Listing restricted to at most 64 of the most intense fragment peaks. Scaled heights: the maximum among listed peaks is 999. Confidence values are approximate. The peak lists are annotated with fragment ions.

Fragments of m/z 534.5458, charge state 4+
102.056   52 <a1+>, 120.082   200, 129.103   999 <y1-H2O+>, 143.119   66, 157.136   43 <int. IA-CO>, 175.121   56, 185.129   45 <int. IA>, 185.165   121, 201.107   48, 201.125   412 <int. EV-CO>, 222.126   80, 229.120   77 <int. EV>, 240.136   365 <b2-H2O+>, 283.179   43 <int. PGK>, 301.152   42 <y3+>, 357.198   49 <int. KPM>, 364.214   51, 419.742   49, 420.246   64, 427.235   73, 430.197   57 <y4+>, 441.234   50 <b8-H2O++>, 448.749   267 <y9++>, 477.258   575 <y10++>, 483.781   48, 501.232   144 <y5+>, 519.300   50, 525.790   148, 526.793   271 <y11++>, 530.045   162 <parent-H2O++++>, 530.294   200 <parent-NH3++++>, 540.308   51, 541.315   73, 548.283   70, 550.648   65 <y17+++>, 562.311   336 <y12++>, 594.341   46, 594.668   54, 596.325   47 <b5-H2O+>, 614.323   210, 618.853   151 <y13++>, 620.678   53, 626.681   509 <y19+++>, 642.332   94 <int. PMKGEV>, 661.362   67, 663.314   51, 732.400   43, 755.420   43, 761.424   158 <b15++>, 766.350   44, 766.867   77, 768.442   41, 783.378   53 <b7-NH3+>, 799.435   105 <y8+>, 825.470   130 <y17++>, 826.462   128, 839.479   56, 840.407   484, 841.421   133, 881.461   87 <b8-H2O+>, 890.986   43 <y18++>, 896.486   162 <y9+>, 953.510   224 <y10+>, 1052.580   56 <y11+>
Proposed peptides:
* EKPMKGEVIAVGPGKLAED(-18.01)GK	0.80
* EKPMKGEVIAVGPGKLAE(-18.01)DGK	0.05
From protein: Co-chaperonin GroES (groES, A0A4P6HPJ2)

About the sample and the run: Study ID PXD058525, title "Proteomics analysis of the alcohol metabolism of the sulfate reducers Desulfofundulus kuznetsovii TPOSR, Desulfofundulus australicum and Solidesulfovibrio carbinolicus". Experimental condition: material: cells; genotype: wild type; treatment: electron donor: ethanol; dose: 20 mM; medium: sulfate basal medium with cobalt and vitamin B12; time: mid-exponential phase. Peptides were generated by digestion with trypsin. Instrument and fragmentation method: Orbitrap Exploris 480, HCD.